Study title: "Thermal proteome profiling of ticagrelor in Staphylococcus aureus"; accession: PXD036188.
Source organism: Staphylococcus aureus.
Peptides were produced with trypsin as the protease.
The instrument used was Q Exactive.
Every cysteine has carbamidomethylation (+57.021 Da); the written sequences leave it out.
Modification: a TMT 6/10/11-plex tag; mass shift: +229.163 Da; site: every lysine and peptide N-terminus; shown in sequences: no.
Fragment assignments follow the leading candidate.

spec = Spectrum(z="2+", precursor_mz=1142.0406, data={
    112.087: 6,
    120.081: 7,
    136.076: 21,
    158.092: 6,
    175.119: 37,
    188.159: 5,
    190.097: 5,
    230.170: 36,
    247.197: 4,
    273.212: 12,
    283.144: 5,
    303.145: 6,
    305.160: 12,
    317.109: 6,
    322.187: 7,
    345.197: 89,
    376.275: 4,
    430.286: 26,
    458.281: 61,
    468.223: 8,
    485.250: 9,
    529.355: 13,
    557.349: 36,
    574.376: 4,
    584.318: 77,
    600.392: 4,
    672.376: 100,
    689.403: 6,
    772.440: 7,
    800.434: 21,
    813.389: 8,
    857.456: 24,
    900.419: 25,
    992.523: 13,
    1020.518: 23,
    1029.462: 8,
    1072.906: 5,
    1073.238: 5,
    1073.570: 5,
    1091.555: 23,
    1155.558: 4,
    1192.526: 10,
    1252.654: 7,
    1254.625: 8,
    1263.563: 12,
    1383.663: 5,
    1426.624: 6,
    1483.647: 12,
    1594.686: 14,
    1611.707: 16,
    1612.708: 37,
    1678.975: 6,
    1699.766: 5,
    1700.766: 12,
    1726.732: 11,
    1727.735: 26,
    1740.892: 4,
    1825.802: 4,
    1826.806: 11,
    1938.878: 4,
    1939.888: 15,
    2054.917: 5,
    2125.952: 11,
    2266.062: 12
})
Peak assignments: 175.12 [y1], 322.19 [y2], 485.25 [y3], 584.32 [y4], 813.39 [y7], 900.42 [y8], 1029.46 [y9], 1192.53 [y10], 1263.56 [y11], 1426.62 [y12], 1483.65 [y13], 1611.71 [y14], 1726.73 [y15], 1825.80 [y16], 1938.88 [y17], 345.20 [b1], 458.28 [b2], 557.35 [b3], 672.38 [b4], 800.43 [b5], 857.46 [b6], 1020.52 [b7], 1091.56 [b8], 1254.63 [b9], 1383.66 [b10], 1699.77 [b14], 158.09 [y1-NH3], 305.16 [y2-NH3], 468.22 [y3-NH3], 1594.69 [y14-NH3], 430.29 [a2], 529.36 [a3], 772.44 [a5], 992.52 [a7], 317.11 [internal SGGD], 112.09 [imm(R-NH3)], 120.08 [imm(F)], 136.08 [imm(Y)], 230.17 [intact tag]
Putative peptide: DLVDQGYAYESGGDVYFR, 99%
Theoretical neutral mass: 2282.0694 Da
Precursor mass error: -1.2 ppm
Species: Staphylococcus aureus
Measured neutral mass: 2282.067 Da
Order not fixed by the main ion series: G12-D14